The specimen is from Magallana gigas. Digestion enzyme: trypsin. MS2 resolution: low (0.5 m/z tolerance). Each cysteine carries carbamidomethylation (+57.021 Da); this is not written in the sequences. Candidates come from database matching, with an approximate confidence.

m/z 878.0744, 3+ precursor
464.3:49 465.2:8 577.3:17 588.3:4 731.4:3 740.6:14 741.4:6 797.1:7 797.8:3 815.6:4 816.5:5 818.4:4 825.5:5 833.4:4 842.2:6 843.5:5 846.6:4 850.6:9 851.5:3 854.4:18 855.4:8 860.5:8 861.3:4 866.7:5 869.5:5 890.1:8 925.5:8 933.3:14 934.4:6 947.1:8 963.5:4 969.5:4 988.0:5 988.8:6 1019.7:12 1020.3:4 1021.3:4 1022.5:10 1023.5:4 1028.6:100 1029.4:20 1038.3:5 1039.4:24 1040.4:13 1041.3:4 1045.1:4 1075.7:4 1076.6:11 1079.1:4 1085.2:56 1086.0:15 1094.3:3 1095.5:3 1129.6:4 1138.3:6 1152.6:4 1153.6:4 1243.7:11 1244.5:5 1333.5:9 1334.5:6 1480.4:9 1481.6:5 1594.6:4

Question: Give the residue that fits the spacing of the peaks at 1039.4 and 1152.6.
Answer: Delta = 113.2; match: leucine or isoleucine (L/I) (residue mass 113.1).

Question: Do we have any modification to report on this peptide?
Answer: No reportable modification.

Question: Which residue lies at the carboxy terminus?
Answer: Lysine (K).

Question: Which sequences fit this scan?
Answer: LMLTEDDDPSTDFINANYLPGYK
Estimated probability: 0.99
Competing matches: none in contention

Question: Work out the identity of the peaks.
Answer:
y4: 464.3
y4 isotope: 465.2
y5: 577.3
b5: 588.3
b13 2+ or y6: 740.6
b7: 818.4
y15 2+: 850.6
y7: 854.4
y7 isotope: 855.4
b16 2+: 890.1
y8: 925.5
b8: 933.3
b8 isotope: 934.4
b17 2+: 947.1
b18 2+: 1028.6
y9: 1039.4
y9 isotope: 1040.4
b19 2+: 1085.2
y10: 1152.6
b22 2+: 1243.7
b12: 1333.5
b12 isotope: 1334.5
b13: 1480.4
b13 isotope: 1481.6

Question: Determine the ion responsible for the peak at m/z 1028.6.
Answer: The ion b18 2+ accounts for m/z 1028.6: the first 18 residues (LMLTEDDDPSTDFINANY), charge 2+.

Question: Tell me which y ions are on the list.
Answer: y4, y5, y7, y8, y9, y10 and y15.